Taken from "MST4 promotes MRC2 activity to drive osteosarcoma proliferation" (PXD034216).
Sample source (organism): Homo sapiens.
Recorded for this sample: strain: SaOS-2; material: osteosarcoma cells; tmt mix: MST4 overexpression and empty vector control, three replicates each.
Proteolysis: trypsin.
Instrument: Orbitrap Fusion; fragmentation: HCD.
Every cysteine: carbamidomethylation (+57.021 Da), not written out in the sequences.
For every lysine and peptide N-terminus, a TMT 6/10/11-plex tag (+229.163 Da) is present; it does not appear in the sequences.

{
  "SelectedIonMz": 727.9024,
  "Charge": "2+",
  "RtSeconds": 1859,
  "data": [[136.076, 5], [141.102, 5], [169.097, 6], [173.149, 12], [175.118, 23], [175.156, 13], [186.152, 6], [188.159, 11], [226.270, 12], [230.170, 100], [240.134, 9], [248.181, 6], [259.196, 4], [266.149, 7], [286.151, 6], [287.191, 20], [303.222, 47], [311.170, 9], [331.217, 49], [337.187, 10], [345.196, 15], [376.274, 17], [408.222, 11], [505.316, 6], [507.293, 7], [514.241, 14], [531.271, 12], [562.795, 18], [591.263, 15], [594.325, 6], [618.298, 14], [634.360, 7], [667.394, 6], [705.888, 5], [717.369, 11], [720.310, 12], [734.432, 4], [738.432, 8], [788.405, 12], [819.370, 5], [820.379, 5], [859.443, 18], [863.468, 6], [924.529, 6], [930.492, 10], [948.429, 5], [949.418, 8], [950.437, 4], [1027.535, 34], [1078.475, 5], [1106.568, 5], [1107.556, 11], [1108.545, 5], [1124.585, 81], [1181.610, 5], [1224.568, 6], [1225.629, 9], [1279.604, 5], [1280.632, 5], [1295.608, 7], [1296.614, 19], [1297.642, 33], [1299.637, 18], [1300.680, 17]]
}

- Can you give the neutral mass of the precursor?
  Computed: 1453.790 Da. Method: (m/z − 1.00728) × 2.

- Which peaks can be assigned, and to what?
  175.118 y1, 531.271 y4, 618.298 y5, 717.369 y6, 788.405 y7, 859.443 y8, 1027.535 y10, 1124.585 y11, 562.795 y11(2+), 331.217 b1, 667.394 b5, 738.432 b6, 924.529 b8, 286.151 y2-NH3, 514.241 y4-NH3, 1106.568 y11-H2O, 1107.556 y11-NH3, 303.222 a1, 141.102 int PA-CO, 169.097 int PA, 240.134 int PAA, 266.149 int PPA, 311.170 int PAAA, 337.187 int PPAA, 408.222 int PPAAA, 507.293 int PPAAAV, 230.170 whole tag

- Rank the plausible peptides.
  TPPAAAVSPMQR
Confidence in the match: confident